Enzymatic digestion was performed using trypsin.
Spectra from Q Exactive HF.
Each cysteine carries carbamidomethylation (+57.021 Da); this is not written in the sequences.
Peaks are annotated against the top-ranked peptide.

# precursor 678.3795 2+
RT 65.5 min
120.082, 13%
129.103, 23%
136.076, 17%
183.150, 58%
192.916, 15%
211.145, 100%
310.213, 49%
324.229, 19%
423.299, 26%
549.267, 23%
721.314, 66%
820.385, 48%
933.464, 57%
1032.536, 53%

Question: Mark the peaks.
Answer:
m/z 549.267: y(5)
m/z 721.314: y(7)
m/z 820.385: y(8)
m/z 933.464: y(9)
m/z 1032.536: y(10)
m/z 211.145: b(2)
m/z 324.229: b(3)
m/z 423.299: b(4)
m/z 183.150: a(2)
m/z 310.213: PIV internal

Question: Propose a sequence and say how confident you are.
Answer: LPIVLVGDGETSR
Conf.: 90%
Alternative assignments: LPLVLVGDGETSR (confidence 10%)
Leucine and isoleucine cannot be told apart here.

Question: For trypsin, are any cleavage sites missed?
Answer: None were missed.

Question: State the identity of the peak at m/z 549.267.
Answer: What appears at m/z 549.267 is y(5), namely the last 5 residues (GETSR), charge 1+.